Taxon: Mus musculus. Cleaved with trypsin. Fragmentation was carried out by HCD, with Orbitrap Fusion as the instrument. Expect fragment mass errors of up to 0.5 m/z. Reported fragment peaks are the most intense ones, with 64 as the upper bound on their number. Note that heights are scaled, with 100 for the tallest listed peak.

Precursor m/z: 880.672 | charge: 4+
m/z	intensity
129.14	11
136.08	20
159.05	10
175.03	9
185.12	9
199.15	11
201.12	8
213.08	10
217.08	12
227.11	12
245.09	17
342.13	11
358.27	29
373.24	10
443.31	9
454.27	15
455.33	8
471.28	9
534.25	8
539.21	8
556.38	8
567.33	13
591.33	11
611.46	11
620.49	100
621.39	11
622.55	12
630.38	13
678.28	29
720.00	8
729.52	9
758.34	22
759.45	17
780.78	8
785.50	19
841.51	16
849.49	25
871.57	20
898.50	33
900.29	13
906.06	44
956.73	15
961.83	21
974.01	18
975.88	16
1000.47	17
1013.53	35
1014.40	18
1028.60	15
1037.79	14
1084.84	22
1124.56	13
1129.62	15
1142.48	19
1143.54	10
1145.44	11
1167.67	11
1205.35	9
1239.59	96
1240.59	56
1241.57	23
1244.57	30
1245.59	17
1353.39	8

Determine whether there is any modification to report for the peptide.
No modification to report.

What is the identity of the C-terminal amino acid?
Arginine (R).

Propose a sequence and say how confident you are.
SDGRDVQLEEDPDLQLPFLLPEDGYSCDVVR
Probability correct: 0.99
Other contenders: none

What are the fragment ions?
ion	m/z
y3	373.24
y5	591.33
y6	678.28
y7	841.51
y8	898.50
y9	1013.53
y10	1142.48
y11	1239.59
y11 2+	620.49
y17 2+	975.88
b6	630.38
b7	758.34
b8	871.57
b9	1000.47
b11	1244.57
b14 2+	785.50
b15 2+	849.49
b16 2+	906.06
b19 2+	1084.84
y4-NH3	471.28
y10-H2O	1124.56
b2-H2O	185.12
b10-H2O 2+	556.38
y1 or a2	175.03
b10 or y20-H2O 2+	1129.62
imm Y	136.08
y9 13C	1014.40
y10 13C	1143.54
y11 13C	1240.59
b11 13C	1245.59

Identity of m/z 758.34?
Identity of m/z 758.34: b7 - the first 7 residues (SDGRDVQ), charge 1+.